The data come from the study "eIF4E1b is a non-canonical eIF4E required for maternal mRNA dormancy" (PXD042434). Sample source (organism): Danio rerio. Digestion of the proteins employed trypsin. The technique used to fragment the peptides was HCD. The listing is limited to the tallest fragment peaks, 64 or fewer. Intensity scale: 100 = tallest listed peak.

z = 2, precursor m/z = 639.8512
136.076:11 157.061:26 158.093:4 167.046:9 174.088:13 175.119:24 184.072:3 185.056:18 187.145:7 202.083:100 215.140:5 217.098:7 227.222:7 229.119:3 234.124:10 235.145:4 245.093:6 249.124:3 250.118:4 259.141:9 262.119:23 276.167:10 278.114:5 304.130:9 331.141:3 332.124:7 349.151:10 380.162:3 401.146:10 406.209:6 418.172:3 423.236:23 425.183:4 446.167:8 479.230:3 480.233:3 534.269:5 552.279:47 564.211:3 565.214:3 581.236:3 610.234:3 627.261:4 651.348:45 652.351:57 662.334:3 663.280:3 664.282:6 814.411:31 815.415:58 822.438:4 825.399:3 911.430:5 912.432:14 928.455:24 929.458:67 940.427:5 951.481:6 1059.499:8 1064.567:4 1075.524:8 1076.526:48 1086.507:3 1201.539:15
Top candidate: LTIEDQATFIK
Assignment confidence: 60%
Precursor neutral mass: 1277.688 Da
Peak assignments: {"187.145": "a2", "951.481": "y8", "215.140": "b2", "822.438": "y7", "1064.567": "y9"}
Likely also present: SNFNYVEFTR/2 at m/z 638.80, with y1 175.119, b2 202.083, y2 276.167, b3 349.151, y3 423.236, y4 552.279, y5 651.348, y6 814.411, y7 928.455, y8 1075.524